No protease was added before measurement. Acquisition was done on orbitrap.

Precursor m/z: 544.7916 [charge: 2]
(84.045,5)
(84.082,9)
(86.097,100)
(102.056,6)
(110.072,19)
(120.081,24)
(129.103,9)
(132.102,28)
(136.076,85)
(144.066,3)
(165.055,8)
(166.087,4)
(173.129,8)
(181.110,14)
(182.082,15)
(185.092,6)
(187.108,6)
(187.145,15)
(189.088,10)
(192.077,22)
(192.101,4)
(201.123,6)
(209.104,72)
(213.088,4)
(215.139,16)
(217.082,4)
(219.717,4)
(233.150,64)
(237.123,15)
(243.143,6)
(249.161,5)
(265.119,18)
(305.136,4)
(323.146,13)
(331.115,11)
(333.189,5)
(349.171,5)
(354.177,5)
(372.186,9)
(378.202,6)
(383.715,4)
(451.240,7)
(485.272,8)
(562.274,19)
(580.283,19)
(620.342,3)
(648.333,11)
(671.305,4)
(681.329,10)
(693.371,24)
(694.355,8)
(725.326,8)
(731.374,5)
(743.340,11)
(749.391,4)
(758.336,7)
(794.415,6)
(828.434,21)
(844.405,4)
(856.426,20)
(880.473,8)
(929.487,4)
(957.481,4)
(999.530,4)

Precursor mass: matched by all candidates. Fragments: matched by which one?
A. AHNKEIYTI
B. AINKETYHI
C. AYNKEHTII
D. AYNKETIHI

A; AHNKEIYTI.

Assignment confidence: secure
Peak labels: [(132.102, "y(1)"), (233.150, "y(2)"), (383.715, "y(6)++"), (880.473, "y(7)"), (209.104, "b(2)"), (323.146, "b(3)"), (451.240, "b(4)"), (580.283, "b(5)"), (693.371, "b(6)"), (856.426, "b(7)"), (957.481, "b(8)"), (215.139, "y(2)-H2O"), (378.202, "y(3)-H2O"), (999.530, "y(8)-H2O"), (305.136, "b(3)-H2O"), (562.274, "b(5)-H2O"), (181.110, "a(2)"), (828.434, "a(7)"), (929.487, "a(8)"), (237.123, "int(YT-CO)"), (265.119, "int(YT)"), (354.177, "int(NKE-H2O)"), (372.186, "int(NKE)"), (485.272, "int(NKEI)"), (84.045, "imm. E-H2O"), (84.082, "imm. K-NH3"), (86.097, "imm. L/I"), (102.056, "imm. E"), (110.072, "imm. H"), (136.076, "imm. Y")]